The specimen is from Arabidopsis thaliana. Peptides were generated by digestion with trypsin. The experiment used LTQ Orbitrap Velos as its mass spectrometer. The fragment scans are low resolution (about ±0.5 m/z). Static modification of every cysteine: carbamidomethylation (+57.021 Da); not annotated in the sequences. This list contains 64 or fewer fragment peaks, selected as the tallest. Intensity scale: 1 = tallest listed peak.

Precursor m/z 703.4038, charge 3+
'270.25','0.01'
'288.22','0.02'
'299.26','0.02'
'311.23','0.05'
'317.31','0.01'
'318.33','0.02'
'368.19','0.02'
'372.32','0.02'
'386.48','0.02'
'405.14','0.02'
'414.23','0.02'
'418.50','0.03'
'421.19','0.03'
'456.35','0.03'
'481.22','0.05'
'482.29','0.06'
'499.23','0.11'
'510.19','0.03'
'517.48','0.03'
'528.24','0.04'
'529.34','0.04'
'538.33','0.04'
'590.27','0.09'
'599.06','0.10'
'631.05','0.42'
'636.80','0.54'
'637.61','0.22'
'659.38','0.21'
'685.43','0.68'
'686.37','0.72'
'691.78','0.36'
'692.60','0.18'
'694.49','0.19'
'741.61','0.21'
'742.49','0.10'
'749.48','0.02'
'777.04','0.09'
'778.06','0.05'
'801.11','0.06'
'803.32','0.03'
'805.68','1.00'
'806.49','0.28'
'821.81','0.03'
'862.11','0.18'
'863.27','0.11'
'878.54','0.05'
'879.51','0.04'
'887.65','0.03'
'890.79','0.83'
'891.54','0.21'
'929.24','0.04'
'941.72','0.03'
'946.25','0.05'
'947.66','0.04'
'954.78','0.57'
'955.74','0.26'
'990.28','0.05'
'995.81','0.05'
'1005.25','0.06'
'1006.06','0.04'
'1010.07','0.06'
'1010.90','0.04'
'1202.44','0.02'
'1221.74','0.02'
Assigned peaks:
y10^2	599.06
y11^2 +W	691.78
y12^2 +V	741.61
y13^2 +A	777.04
y14^2 +G	805.68
y15^2 +L	862.11
y16^2 +G	890.79
y17^2 +Q	954.78
y17^3	636.80
y18^2 +T	1005.25
b5	499.23
b3-H2O	311.23
b5-H2O	481.22
b5-NH3	482.29
b6-H2O	538.33
y10-H2O^2 or y10-NH3^2	590.27
Proposed peptides:
1. VTQGLGAVWSLILVRPNER (very high)
Modified residues: none; Elemental formula: C95H158N28O26; Mass error: -0.3 ppm; Explained intensity: 48%; Cleavages seen: 9 of 18; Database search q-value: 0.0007; Measured neutral mass: 2107.190 Da; Residues whose order the peaks leave open: S10-R19